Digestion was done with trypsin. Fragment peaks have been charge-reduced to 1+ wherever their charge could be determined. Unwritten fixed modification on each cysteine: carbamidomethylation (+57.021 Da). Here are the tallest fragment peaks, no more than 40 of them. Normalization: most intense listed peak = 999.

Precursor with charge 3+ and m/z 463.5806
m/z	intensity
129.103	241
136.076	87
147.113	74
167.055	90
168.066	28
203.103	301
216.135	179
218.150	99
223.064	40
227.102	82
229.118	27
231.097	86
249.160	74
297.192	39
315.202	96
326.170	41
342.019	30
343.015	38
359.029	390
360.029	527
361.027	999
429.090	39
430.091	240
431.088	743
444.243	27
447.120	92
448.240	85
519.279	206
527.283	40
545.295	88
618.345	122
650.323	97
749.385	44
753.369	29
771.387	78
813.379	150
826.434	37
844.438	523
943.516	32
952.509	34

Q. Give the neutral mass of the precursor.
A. That works out to 1387.720 Da: (m/z − 1.00728) × 3.

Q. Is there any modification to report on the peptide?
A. Negative.

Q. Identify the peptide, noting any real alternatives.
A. TESKVPEVATEAK, 0.99

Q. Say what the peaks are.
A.
147.113	y1
218.150	y2
448.240	y4
519.279	y5
618.345	y6
844.438	y8
943.516	y9
231.097	b2
545.295	b5
771.387	b7
129.103	y1-18
826.434	y8-18
527.283	b5-18
203.103	a2
297.192	SKV-18 internal
315.202	SKV internal
326.170	VPE internal
444.243	ESKV internal

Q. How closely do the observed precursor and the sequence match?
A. Taking 463.5804 as the calculated m/z, the error equals +0.4 ppm.

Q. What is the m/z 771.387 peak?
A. m/z 771.387: b7, the first 7 residues (TESKVPE), charge 1+.